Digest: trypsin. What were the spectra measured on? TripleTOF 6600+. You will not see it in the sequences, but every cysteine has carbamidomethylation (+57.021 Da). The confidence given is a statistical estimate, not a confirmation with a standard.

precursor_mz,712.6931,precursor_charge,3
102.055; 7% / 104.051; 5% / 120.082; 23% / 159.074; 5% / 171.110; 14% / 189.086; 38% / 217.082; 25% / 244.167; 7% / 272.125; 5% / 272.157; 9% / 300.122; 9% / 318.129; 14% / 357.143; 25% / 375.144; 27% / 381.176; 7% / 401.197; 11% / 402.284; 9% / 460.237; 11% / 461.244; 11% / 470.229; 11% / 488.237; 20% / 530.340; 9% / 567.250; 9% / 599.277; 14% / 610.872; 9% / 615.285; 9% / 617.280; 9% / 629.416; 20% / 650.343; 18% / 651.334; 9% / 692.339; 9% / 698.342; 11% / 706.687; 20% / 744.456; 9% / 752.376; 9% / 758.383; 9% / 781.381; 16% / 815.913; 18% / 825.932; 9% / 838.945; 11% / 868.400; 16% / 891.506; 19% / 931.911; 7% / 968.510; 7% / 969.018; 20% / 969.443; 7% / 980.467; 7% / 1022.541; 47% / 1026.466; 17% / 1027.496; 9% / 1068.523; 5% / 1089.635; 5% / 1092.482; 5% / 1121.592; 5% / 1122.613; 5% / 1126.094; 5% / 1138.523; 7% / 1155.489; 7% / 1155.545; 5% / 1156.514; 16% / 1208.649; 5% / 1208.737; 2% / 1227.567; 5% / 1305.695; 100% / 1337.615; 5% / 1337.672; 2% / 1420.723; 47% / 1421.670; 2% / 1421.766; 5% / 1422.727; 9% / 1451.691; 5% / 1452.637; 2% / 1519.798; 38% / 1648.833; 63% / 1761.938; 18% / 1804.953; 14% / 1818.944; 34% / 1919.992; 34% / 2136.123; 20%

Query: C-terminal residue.
The residue is arginine (R).

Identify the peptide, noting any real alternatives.
* SETGIEVDPSVMFDVQVKR: 99%

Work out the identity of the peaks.
  402.28 y3
  530.34 y4
  629.42 y5
  891.51 y7
  1022.54 y8
  1208.65 y10
  1305.70 y11
  1420.72 y12
  1519.80 y13
  1648.83 y14
  1761.94 y15
  1818.94 y16
  1919.99 y17
  217.08 b2
  318.13 b3
  488.24 b5
  617.28 b6
  815.91 y14-18^2+
  300.12 b3-18
  357.14 b4-18
  470.23 b5-18
  599.28 b6-18
  698.34 b7-18
  1227.57 b12-18
  189.09 a2
  706.69 parent-18^3+
  102.06 immonium E
  104.05 immonium M
  120.08 immonium F